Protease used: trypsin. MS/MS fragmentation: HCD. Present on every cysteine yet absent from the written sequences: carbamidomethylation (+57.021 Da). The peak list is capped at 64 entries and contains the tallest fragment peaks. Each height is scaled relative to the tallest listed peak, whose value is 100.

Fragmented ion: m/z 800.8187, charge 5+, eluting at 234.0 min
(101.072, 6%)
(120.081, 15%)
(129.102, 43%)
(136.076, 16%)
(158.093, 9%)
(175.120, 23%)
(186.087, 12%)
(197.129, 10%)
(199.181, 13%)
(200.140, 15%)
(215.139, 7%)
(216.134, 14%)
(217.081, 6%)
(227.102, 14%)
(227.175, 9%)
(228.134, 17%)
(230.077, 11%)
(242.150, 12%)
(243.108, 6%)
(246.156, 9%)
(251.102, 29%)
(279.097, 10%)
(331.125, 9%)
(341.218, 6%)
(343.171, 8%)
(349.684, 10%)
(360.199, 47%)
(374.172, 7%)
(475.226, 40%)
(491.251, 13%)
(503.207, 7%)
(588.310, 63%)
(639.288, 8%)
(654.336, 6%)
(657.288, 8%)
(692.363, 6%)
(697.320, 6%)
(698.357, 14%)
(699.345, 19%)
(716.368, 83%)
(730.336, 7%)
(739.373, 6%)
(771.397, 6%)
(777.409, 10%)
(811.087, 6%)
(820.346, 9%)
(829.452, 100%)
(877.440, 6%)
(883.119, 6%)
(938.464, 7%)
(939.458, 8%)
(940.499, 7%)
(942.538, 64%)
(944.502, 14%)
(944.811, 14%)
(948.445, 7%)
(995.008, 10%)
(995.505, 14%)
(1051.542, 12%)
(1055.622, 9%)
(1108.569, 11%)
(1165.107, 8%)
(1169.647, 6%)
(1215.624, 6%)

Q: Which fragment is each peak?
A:
y1 175.120
y2 246.156
y3 360.199
y4 475.226
y5 588.310
y6 716.368
y7 829.452
y8 942.538
y9 1055.622
b2 279.097
b5 657.288
b6 820.346
b7 948.445
b15^2+ 938.464
b16^2+ 995.008
b17^2+ 1051.542
b18^2+ 1108.569
b18^3+ 739.373
b19^2+ 1165.107
b20^2+ 1215.624
y1-17 158.093
y3-17 343.171
y6-18 698.357
y6-17 699.345
y6-18^2+ 349.684
a2 251.102
internal NA 186.087
internal TI-18 197.129
internal IL-28 199.181
internal LN-28 200.140
internal TI 215.139
internal SK 216.134
internal TD 217.081
internal IL 227.175
internal LN 228.134
internal DN 230.077
internal QI 242.150
internal NQ 243.108
internal TDN 331.125
internal ILN 341.218
Q immonium 101.072
Y immonium 136.076
b16^2+ isotope 995.505

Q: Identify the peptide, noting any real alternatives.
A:
* DYSKYYKTIDDLKNQILNLTTDNANILLQIDNAR, almost certain